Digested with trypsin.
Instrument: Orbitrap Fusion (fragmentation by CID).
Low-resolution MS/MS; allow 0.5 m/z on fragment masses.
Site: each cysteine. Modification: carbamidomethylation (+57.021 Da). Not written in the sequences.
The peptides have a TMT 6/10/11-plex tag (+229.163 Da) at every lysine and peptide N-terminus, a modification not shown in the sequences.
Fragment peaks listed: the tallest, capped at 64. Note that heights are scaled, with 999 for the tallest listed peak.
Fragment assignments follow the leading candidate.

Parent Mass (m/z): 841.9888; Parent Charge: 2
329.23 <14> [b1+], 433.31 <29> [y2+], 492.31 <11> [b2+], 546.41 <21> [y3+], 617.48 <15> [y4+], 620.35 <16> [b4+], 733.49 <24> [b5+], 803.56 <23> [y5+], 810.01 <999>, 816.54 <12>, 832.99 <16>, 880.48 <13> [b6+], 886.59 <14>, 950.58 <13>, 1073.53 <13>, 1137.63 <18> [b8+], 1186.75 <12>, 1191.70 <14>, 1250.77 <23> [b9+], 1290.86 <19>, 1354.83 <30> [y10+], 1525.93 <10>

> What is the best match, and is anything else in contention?
VYGALM(ox)WALGK - confident

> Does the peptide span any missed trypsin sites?
No missed cleavages.

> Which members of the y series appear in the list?
y2, y3, y4, y5 and y10.

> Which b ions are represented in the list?
b1, b2, b4, b5, b6, b8 and b9.